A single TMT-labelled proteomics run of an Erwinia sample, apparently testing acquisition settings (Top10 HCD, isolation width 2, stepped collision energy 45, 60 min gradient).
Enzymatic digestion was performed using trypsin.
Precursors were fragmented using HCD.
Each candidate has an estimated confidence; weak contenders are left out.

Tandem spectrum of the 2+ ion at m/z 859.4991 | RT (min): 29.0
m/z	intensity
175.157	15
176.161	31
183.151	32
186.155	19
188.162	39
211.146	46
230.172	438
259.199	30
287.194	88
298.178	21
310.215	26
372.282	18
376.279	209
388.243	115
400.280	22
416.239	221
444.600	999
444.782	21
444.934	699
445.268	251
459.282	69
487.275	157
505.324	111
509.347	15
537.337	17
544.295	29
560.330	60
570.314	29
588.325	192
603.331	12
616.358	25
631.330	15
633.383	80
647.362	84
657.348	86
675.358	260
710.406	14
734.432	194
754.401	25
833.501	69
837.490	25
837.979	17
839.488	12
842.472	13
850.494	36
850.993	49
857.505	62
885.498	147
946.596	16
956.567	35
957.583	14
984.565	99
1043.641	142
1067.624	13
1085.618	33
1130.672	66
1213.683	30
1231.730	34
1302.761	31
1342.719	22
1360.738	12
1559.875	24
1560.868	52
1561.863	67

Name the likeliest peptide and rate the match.
(+229.16)-GEATSPLVTQEK(+229.16) - 0.99

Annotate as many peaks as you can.
183.15 is internal-PL-CO, 211.15 is internal-PL, 230.17 is cleaved tag, 259.20 is a1, 287.19 is b1, 298.18 is internal-SPL, 310.22 is internal-PLV, 376.28 is y1, 388.24 is a2, 416.24 is b2, 459.28 is a3, 487.28 is b3, 505.32 is y2, 560.33 is a4, 570.31 is b4-H2O, 588.33 is b4, 633.38 is y3, 647.36 is a5, 657.35 is b5-H2O, 675.36 is b5, 734.43 is y4, 754.40 is b6-H2O, 833.50 is y5, 850.49 is prec-H2O++, 850.99 is prec-NH3++, 857.51 is a7, 885.50 is b7, 946.60 is y6, 956.57 is a8, 984.57 is b8, 1043.64 is y7, 1085.62 is b9, 1130.67 is y8, 1213.68 is b10, 1231.73 is y9, 1302.76 is y10, 1342.72 is b11

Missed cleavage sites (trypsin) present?
Missed sites: 0.

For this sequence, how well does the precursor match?
The theoretical value, m/z 859.4905, yields a relative error of +10.1 ppm.